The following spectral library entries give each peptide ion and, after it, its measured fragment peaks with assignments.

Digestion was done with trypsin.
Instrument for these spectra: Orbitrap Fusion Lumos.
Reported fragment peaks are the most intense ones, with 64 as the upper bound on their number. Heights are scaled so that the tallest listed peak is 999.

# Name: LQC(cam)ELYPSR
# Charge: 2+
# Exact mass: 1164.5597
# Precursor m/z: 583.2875
mz, Rel. Int., annotation
102.054, 15, immonium E
129.065, 11, 
131.118, 178, 
133.043, 22, immonium C(cam)
136.075, 26, immonium Y
175.119, 61, y1
178.211, 12, 
193.097, 13, 
197.128, 12, 
208.097, 35, 
214.154, 16, a2
225.123, 92, b2-NH3
242.149, 183, b2
244.074, 13, 
252.133, 17, 
262.085, 22, internal C(cam)E-CO
262.150, 13, y2
272.069, 31, internal C(cam)E-H2O
279.079, 28, 
290.079, 59, internal C(cam)E
311.174, 14, 
341.192, 14, y3-H2O
342.176, 81, y3-NH3
359.203, 286, y3
385.151, 11, b3-NH3
401.112, 63, 
402.180, 36, b3
403.164, 79, internal C(cam)EL
425.261, 14, 
436.119, 12, 
462.715, 12, y7²⁺
470.258, 19, 
505.239, 17, y4-NH3
512.291, 40, 
514.194, 26, b4-NH3
522.266, 235, y4
531.222, 17, b4
532.290, 26, 
565.767, 15, 
566.233, 14, 
635.350, 215, y5
666.365, 15, 
746.379, 24, y6-H2O
752.369, 14, 
764.392, 202, y6
777.434, 12, 
818.411, 11, 
869.523, 35, 
906.409, 18, y7-H2O
907.399, 29, y7-NH3
924.422, 999, y7
1034.468, 165, y8-H2O
1035.455, 144, y8-NH3
1052.479, 37, y8
1083.462, 17, 
1101.476, 54, 
1437.703, 23, 
1465.703, 56, 
1550.796, 13, 
$$$$
Confidence: high